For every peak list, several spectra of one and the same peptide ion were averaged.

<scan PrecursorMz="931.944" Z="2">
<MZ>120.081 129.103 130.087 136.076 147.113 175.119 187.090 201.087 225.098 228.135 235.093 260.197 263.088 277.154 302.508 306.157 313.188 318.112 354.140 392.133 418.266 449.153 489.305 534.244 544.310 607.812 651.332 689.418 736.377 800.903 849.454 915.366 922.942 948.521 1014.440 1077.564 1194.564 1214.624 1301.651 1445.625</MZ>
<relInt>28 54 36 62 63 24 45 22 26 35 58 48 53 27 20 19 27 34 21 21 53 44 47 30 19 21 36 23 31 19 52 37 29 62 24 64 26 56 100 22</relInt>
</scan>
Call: MMEGISHEVC(+57.02)SLAGTLK (0.99)
Modifications: carbamidomethylation on C10
Intensity explained: 74%
Cleavages seen: 13 of 16
From protein: Transketolase 1 (tktA, P27302)
Order taken from the database: S11-L12, G14-T15
Assigned peaks:
ion	m/z
y12	1301.651
y10	1077.564
y1	147.113
y9	948.521
a2	235.093
y11	1214.624
y1-H2O	129.103
y4	418.266
b2	263.088
y8	849.454
y2	260.197
y5	489.305
b4	449.153
b8	915.366
y12^2+	651.332
y1-NH3	130.087
int MEG	318.112
y14^2+	736.377
prec-H2O^2+	922.942
int SH	225.098
b9	1014.440
y7	689.418
b13	1445.625
y11^2+	607.812
int SHE	354.140
b3	392.133
y15^2+	800.903

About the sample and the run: Sample from Escherichia coli. Fragment ions were generated by HCD.